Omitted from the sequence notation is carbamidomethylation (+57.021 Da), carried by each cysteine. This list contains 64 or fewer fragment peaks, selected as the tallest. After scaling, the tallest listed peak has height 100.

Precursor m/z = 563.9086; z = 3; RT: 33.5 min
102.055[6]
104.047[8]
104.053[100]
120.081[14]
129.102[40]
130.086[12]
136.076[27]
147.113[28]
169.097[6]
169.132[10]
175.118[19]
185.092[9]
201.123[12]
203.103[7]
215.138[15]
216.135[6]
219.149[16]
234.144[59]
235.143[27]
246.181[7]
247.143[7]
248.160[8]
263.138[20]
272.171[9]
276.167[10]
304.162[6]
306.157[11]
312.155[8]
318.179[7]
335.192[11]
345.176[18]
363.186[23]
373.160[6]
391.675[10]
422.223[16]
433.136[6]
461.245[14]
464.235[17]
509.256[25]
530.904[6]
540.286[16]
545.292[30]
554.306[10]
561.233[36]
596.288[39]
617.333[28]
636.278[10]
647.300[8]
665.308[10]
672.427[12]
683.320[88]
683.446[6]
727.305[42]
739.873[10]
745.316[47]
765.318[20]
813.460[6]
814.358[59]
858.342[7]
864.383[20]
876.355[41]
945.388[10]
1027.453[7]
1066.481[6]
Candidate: KEGMDPSMMSSSSSTK (confidence 99%)
PTMs: none
Chemical formula: C65H112N18O28S3
Error: -0.9 ppm
Matched intensity: 52%
Backbone bonds with an ion: 10 of 15
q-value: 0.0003
Stretches of unproven order: K1-D5, P6-S7
Peak labels:
102.055[6] [imm(E)]
104.047[8] [unassigned]
104.053[100] [imm(M)]
120.081[14] [unassigned]
129.102[40] [y1-H2O]
130.086[12] [y1-NH3]
136.076[27] [unassigned]
147.113[28] [y1]
169.097[6] [unassigned]
169.132[10] [unassigned]
175.118[19] [unassigned]
185.092[9] [int(PS)]
201.123[12] [unassigned]
203.103[7] [y4-NH3++]
215.138[15] [unassigned]
216.135[6] [unassigned]
219.149[16] [unassigned]
234.144[59] [unassigned]
235.143[27] [unassigned]
246.181[7] [unassigned]
247.143[7] [unassigned]
248.160[8] [y2]
263.138[20] [unassigned]
272.171[9] [unassigned]
276.167[10] [unassigned]
304.162[6] [unassigned]
306.157[11] [unassigned]
312.155[8] [unassigned]
318.179[7] [unassigned]
335.192[11] [y3]
345.176[18] [unassigned]
363.186[23] [unassigned]
373.160[6] [b7++]
391.675[10] [unassigned]
422.223[16] [y4]
433.136[6] [int(EGMD)]
461.245[14] [unassigned]
464.235[17] [unassigned]
509.256[25] [y5]
530.904[6] [unassigned]
540.286[16] [unassigned]
545.292[30] [unassigned]
554.306[10] [unassigned]
561.233[36] [b5]
596.288[39] [y6]
617.333[28] [unassigned]
636.278[10] [unassigned]
647.300[8] [unassigned]
665.308[10] [y7-H2O]
672.427[12] [unassigned]
683.320[88] [y7]
683.446[6] [unassigned]
727.305[42] [b7-H2O]
739.873[10] [unassigned]
745.316[47] [b7]
765.318[20] [unassigned]
813.460[6] [unassigned]
814.358[59] [y8]
858.342[7] [b8-H2O]
864.383[20] [unassigned]
876.355[41] [b8]
945.388[10] [unassigned]
1027.453[7] [unassigned]
1066.481[6] [unassigned]

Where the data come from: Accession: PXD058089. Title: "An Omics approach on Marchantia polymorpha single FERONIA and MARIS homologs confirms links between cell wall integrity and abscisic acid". Taxonomy: Marchantia polymorpha. Recorded for this sample: run type: fraction series; material: thallus with rhizoids; pooled conditions: Tak-1, Tak-2, Mpfer-1, Mpmri-1; extract: strong cation exchange fractionation; fraction: SCX fraction 6. Digest: trypsin. Instrument: Q Exactive Plus, HCD.